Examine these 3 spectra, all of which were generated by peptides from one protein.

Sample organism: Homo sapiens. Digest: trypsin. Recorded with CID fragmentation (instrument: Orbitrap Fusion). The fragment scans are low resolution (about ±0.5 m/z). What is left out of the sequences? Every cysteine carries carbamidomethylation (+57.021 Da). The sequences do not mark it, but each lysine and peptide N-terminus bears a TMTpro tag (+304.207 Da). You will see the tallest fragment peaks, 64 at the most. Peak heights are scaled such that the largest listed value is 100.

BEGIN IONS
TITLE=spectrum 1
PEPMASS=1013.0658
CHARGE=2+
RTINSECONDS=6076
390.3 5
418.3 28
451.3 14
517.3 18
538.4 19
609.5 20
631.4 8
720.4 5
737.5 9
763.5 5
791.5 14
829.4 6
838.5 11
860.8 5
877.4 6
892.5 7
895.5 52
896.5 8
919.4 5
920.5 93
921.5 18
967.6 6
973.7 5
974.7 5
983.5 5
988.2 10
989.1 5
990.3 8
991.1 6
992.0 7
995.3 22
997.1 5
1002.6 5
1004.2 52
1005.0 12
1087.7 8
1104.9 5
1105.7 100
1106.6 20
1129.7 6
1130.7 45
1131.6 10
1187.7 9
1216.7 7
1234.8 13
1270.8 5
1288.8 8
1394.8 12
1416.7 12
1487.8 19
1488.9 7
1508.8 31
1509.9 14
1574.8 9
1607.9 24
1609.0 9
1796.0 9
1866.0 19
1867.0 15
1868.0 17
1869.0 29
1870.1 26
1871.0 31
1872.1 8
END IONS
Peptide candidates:
1. LVNCEPIGTQASK (confidence 0.99)
Annotated peaks:
390.3 a(1)
418.3 b(1)
451.3 y(1)
517.3 b(2)
538.4 y(2)
609.5 y(3)
631.4 b(3)
720.4 y(4)-NH3
737.5 y(4)
763.5 a(4)
791.5 b(4)
838.5 y(5)
877.4 y(6)-H2O
892.5 a(5)
895.5 y(6)
896.5 y(6) M+1
920.5 b(5)
921.5 b(5) M+1
1004.2 p-H2O^2+
1087.7 y(8)-H2O
1105.7 y(8)
1106.6 y(8) M+1
1130.7 b(7)
1131.6 b(7) M+1
1187.7 b(8)
1216.7 y(9)-H2O
1234.8 y(9)
1270.8 b(9)-H2O
1288.8 b(9)
1394.8 y(10)
1416.7 b(10)
1487.8 b(11)
1488.9 b(11) M+1
1508.8 y(11)
1509.9 y(11) M+1
1574.8 b(12)
1607.9 y(12)
1609.0 y(12) M+1

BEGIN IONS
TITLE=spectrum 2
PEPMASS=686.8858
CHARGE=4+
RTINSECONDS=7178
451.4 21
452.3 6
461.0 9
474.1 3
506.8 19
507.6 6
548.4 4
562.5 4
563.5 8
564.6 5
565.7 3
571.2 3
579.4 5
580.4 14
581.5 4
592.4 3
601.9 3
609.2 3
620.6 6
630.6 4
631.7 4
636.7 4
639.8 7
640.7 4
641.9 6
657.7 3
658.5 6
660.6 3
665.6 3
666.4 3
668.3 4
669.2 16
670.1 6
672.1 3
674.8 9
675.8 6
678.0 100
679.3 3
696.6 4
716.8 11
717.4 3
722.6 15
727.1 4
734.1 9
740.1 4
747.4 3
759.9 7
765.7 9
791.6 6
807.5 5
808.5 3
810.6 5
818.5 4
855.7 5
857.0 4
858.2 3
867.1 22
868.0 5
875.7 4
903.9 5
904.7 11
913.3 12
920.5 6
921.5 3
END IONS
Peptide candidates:
1. SAETNIDQDINNLKEK (confidence 0.99)
Annotated peaks:
451.4 y(1)
452.3 y(1) M+1
461.0 b(6)^2+
506.8 y(3)^2+
580.4 y(2)
581.5 y(2) M+1
592.4 b(3)
734.1 y(7)^2+
807.5 b(5)
808.5 b(5) M+1
867.1 b(13)^2+
913.3 y(10)^2+
920.5 b(6)
921.5 b(6) M+1

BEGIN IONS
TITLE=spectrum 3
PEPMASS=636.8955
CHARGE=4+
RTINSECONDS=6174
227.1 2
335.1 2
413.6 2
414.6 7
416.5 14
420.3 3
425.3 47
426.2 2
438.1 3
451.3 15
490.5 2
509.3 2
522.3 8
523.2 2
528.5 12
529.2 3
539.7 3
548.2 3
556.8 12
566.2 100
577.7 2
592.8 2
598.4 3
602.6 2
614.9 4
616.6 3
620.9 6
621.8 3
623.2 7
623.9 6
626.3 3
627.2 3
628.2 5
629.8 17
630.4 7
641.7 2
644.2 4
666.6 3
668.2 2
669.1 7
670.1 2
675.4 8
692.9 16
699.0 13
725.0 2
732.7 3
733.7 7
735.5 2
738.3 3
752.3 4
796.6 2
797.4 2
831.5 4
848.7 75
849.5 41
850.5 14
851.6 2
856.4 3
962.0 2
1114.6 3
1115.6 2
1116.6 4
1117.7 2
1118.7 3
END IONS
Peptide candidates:
1. HLLASKPLGGLPETAK (confidence 0.99)
Annotated peaks:
416.5 y(5)-H2O^2+
425.3 y(5)^2+
451.3 y(1)
522.3 y(2)
523.2 y(2) M+1
528.5 b(10)^3+
566.2 b(11)^3+
623.2 y(3)
629.8 b(6)^2+
692.9 b(15)-H2O^3+
699.0 b(15)^3+
752.3 y(4)
831.5 y(5)-H2O
848.7 b(11)^2+

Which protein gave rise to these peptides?
Dystonin (DST, Q03001).